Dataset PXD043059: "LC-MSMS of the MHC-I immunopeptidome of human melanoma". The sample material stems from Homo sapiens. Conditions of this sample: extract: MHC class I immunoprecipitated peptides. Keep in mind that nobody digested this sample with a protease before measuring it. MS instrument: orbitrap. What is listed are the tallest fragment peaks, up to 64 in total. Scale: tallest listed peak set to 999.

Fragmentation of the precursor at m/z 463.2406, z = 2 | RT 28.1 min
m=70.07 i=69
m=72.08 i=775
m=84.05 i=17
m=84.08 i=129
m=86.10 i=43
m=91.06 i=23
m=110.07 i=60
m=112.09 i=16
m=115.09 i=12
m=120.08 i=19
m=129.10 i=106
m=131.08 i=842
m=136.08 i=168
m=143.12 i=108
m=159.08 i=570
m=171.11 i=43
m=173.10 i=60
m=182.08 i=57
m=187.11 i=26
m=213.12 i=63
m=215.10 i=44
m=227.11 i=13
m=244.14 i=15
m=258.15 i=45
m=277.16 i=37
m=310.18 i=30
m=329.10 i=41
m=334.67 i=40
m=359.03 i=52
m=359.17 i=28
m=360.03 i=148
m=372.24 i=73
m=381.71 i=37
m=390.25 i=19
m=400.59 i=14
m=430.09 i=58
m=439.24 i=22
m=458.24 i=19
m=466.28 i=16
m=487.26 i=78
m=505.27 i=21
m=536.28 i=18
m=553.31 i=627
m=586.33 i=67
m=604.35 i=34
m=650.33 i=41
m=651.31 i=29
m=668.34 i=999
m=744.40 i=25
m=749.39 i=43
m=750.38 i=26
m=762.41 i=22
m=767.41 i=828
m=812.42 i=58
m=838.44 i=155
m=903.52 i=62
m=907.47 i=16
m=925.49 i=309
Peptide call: SGLDRSKY
P(correct): 0.65
Other contenders: SGLDSRKY, probability 0.30
Matched peaks for the first candidate:
84.08  immonium K-NH3
86.10  immonium L/I
112.09  immonium R-NH3
136.08  immonium Y
182.08  y(1)
258.15  b(3)
277.16  y(4) 2+
310.18  y(2)
334.67  y(5) 2+
359.17  int. DRS
372.24  int. RSK
487.26  int. DRSK
536.28  y(4)-NH3
553.31  y(4)
650.33  y(5)-H2O
651.31  y(5)-NH3
668.34  y(5)
744.40  b(7)
838.44  y(7)